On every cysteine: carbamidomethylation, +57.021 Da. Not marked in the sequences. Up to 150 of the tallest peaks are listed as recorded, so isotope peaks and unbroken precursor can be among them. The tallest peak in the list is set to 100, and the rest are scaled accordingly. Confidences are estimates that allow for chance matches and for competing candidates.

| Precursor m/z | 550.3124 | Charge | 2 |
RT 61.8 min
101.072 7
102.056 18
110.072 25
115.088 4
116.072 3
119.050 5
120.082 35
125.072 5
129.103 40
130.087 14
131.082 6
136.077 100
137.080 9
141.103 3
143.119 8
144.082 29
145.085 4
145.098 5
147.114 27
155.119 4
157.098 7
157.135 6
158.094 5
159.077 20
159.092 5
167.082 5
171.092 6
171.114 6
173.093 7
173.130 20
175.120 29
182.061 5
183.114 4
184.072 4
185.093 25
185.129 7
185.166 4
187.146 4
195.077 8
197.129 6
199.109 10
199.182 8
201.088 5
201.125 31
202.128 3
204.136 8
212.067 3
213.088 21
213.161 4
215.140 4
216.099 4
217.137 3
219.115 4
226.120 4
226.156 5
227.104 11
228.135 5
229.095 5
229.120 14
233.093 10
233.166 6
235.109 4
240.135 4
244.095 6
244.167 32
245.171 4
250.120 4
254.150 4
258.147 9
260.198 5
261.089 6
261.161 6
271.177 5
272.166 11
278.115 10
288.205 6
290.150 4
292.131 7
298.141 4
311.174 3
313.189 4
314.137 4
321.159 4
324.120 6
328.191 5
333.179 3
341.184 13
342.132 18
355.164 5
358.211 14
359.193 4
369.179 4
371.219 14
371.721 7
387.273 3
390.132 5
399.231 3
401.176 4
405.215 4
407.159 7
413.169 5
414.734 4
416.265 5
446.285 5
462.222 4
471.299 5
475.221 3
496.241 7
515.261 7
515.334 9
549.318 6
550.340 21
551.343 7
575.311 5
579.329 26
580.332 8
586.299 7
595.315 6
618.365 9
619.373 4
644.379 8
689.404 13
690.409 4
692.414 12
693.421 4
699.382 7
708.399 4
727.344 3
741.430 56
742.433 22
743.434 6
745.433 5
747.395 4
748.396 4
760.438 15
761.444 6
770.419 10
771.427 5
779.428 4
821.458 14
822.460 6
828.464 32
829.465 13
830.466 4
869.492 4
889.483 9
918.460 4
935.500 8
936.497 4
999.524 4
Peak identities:
| m/z | ion |
|---|---|
| 101.072 | immonium Q |
| 102.056 | immonium E |
| 131.082 | a2 |
| 158.094 | y1-NH3 |
| 159.077 | b2 |
| 175.120 | y1 |
| 240.135 | internal-GLS-H2O |
| 244.167 | a3 |
| 245.171 | a3 isotope |
| 254.150 | b3-H2O |
| 258.147 | internal-GLS |
| 271.177 | y2-NH3 |
| 272.166 | b3 |
| 288.205 | y2 |
| 314.137 | internal-SPE |
| 341.184 | b4-H2O |
| 355.164 | internal-PEQ |
| 359.193 | b4 |
| 371.219 | y6++ |
| 371.721 | y6++ isotope |
| 387.273 | y3 |
| 414.734 | y7++ |
| 515.334 | y4 |
| 644.379 | y5 |
| 741.430 | y6 |
| 742.433 | y6 isotope |
| 743.434 | y6 2nd isotope |
| 828.464 | y7 |
| 829.465 | y7 isotope |
| 830.466 | y7 2nd isotope |
Peptide matches:
* TGLSPEQVIR - very strong
Formula: C47H82N14O16
Monoisotopic mass: 1098.6033 Da
Share of listed intensity explained: 26%
Cleavages seen: 8 of 9
Species: Candida albicans

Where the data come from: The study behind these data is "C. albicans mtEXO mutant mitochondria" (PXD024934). Species of origin: Candida albicans. Recorded for this sample: material: isolated mitochondria; extract: FASP trypsin digest. The digest was prepared with trypsin. Acquisition details: instrument LTQ Orbitrap Elite, fragmentation HCD.